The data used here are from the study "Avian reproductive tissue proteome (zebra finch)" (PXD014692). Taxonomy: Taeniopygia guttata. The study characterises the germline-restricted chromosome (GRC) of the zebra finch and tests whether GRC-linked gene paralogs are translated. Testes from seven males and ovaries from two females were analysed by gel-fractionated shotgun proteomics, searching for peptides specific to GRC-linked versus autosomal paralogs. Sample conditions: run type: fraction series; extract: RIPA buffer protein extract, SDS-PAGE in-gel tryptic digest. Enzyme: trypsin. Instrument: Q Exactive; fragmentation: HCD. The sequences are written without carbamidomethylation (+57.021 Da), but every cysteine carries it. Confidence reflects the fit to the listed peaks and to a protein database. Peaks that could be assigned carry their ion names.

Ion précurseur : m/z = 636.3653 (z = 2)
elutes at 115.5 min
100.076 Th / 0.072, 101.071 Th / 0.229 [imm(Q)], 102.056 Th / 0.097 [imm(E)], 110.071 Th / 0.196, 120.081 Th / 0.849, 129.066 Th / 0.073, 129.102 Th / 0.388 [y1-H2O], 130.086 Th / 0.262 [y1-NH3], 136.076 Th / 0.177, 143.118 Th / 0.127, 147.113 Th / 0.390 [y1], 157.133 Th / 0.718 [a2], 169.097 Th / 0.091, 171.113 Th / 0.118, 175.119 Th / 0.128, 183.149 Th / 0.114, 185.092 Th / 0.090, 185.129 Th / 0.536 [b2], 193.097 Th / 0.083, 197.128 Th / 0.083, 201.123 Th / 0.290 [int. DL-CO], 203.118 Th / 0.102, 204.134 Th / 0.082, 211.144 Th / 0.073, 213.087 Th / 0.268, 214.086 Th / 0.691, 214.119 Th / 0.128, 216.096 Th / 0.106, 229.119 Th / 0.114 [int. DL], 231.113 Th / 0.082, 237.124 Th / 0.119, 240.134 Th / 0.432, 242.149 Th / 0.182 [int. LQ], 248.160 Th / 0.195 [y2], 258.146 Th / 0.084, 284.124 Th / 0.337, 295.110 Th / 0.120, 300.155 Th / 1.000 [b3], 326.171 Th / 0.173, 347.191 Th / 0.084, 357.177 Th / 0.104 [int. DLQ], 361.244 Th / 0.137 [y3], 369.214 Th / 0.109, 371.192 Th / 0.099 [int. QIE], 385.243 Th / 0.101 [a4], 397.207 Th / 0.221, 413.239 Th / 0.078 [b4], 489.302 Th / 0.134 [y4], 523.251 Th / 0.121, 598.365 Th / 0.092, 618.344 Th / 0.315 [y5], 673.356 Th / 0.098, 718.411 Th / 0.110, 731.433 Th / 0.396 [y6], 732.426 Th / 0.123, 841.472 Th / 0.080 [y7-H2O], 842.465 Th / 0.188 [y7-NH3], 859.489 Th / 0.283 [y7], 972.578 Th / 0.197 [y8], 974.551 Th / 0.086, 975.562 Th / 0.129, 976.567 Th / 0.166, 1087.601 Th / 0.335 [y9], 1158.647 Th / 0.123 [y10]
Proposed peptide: LADLQIEQLTK
Certainty: confident
Modifications: none
Formula: C56H98N14O19
Theoretical neutral mass: 1270.7133 Da
Intensity explained: 52%
Backbone bonds with an ion: 10 of 10
Source protein: Prefoldin subunit 1 (PFDN1, B5G1I3)
Protein positions: 29-39
Precursor neutral mass: 1270.716 Da
Order not fixed by the main ion series: none